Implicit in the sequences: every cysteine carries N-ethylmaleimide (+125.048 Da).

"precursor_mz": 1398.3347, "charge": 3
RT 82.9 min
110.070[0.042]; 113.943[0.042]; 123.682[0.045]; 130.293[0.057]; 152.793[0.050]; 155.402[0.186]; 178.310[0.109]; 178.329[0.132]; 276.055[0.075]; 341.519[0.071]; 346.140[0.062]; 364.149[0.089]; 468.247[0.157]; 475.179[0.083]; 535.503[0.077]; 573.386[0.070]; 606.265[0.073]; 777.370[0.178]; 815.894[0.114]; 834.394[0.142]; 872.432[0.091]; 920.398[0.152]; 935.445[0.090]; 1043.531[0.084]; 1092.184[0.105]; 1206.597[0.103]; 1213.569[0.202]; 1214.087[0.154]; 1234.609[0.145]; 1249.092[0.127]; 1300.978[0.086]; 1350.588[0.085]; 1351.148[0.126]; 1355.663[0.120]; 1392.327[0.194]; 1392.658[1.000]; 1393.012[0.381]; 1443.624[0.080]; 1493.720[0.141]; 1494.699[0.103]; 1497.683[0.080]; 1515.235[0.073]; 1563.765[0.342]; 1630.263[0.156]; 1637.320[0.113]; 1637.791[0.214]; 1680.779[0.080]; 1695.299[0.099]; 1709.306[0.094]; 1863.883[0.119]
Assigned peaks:
468.247	y4
777.370	y7
834.394	y8
935.445	y9
1206.597	y12
1493.720	y14
815.894	y15^2
872.432	y16^2
1213.569	y22^2
1249.092	y23^2
1515.235	y28^2
1563.765	y29^2
1637.320	y30^2
364.149	b3
606.265	b5
920.398	b8
1497.683	b13
346.140	b3-H2O
475.179	b4-H2O
1392.327	prec-H2O^3
1392.658	prec-NH3^3
110.070	imm H
Peptide candidates: {"EYAELQADFPPHVQAAPDENNLLHWTGTITGPPDSAYK": 0.90}
PTMs: none; Molecular formula: C189H274N48O61; Calculated monoisotopic mass: 4191.9814 Da; Precursor mass error: +0.2 ppm; Backbone bonds with an ion: 16 of 37; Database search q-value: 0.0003; Observed mass: 4191.982 Da

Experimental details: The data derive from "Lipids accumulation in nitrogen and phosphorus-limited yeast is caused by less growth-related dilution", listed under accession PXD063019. Species listed for the study: Yarrowia lipolytica and Rhodotorula toruloides. The sample: strain: IFO0880; material: cells; method: label-free data-dependent acquisition, Orbitrap Fusion Lumos. Digestion: trypsin. Fragmentation by HCD.